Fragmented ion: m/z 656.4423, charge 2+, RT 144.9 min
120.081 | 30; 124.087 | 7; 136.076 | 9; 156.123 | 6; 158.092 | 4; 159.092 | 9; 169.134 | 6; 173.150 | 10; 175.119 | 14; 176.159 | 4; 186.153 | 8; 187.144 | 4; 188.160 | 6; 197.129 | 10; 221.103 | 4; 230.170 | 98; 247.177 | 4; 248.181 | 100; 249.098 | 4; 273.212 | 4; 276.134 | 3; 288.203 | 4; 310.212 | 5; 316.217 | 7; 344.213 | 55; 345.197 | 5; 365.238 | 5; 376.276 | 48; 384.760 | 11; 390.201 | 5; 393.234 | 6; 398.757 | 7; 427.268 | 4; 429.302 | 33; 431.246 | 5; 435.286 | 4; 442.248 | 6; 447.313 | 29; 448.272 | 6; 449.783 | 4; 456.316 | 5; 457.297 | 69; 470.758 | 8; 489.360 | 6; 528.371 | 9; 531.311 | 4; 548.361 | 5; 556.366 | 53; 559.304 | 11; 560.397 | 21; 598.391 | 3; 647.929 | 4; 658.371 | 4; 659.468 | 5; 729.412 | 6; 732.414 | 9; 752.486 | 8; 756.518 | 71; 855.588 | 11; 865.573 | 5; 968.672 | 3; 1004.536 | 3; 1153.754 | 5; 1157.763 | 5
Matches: {"[TMT6plex]-NIVPVIAK[TMT6plex]": 0.99}
Mods: a TMT 6/10/11-plex tag on the N-terminus and a TMT 6/10/11-plex tag on K8 | Formula: C56[13C]8H112N12[15N]2O14 | Explained intensity: 59% | Cleavages seen: 7 of 7 | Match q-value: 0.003 | Observed mass: 1310.870 Da | Termini: one end was not made by the enzyme
Peak labels: 230.170 is cleaved tag | 756.518 is y5 | 457.297 is b2 | 344.213 is b1 | 556.366 is b3 | 376.276 is y1 | 429.302 is a2 | 447.313 is y2 | 560.397 is y3 | 855.588 is y6 | 197.129 is internal-VP | 528.371 is a3 | 752.486 is b5 | 316.217 is a1 | 169.134 is internal-VP-CO | 310.212 is internal-IVP | 659.468 is y4 | 865.573 is b6 | 647.929 is parent-NH3++ | 968.672 is y7

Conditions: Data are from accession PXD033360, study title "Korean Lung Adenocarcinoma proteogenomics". Derived from Homo sapiens. Sample details: material: lung tissue; clinical group: never-smoker lung adenocarcinoma without EGFR or ALK alteration; extract: tryptic peptides, high-pH reversed-phase fraction, global proteome; fraction: 1. Enzymatic digestion was performed using trypsin. Spectra were recorded on Q Exactive using HCD fragmentation.